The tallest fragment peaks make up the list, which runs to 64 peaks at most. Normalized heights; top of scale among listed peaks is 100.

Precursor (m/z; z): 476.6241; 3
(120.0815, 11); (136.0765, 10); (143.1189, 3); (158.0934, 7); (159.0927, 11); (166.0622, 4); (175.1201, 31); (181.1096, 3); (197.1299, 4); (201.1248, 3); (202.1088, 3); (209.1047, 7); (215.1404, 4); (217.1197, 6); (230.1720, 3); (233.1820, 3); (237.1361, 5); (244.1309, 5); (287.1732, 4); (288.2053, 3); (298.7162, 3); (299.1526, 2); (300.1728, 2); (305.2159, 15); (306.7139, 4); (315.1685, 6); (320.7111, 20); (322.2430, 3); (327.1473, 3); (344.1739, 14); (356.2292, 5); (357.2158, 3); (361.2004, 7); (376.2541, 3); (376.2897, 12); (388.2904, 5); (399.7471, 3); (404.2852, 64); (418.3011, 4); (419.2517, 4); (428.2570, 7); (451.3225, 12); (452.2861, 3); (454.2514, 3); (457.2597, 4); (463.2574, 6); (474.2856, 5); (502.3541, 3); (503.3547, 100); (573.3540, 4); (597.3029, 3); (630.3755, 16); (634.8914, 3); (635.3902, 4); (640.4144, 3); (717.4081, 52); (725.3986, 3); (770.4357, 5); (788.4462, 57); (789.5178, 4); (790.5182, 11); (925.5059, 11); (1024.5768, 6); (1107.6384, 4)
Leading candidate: [+304.2071]-VVHASGVIWR - secure
Mods: a TMTpro tag on the N-terminus | Chemical formula: C60[13C]7H107N17[15N]2O15 | Monoisotopic mass: 1426.8370 Da | From protein: NACHT and WD repeat domain-containing protein 2 (Nwd2, Q6P5U7) | Protein positions: 1560-1569 | Observed mass: 1426.850 Da | Order not shown by the fragments: none
Fragment matches:
* 503.3547 = b2
* 404.2852 = b1
* 788.4462 = y7
* 717.4081 = y6
* 175.1201 = y1
* 320.7111 = b3(2+)
* 630.3755 = y5
* 305.2159 = cleaved tag
* 344.1739 = y2-NH3
* 376.2897 = a1
* 159.0927 = immonium W
* 925.5059 = y8
* 158.0934 = y1-NH3
* 209.1047 = HA internal
* 428.2570 = b6(2+)
* 361.2004 = y2
* 315.1685 = ASGV internal
* 1024.5768 = y9
* 463.2574 = y8(2+)
* 474.2856 = y3
* 244.1309 = SGV internal
* 237.1361 = VH internal
* 770.4357 = y7-H2O
* 356.2292 = b4(2+)
* 419.2517 = b6-H2O(2+)
* 573.3540 = y4
* 457.2597 = y3-NH3
* 181.1096 = HA-CO internal
* 454.2514 = y8-H2O(2+)
* 357.2158 = SGVI internal
* 399.7471 = b5(2+)
* 640.4144 = b3
* 300.1728 = IW internal

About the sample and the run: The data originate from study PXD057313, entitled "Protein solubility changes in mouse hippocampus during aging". Taxonomy: Mus musculus. The digest was prepared with trypsin. Instrument: Orbitrap Exploris 480; fragmentation: HCD.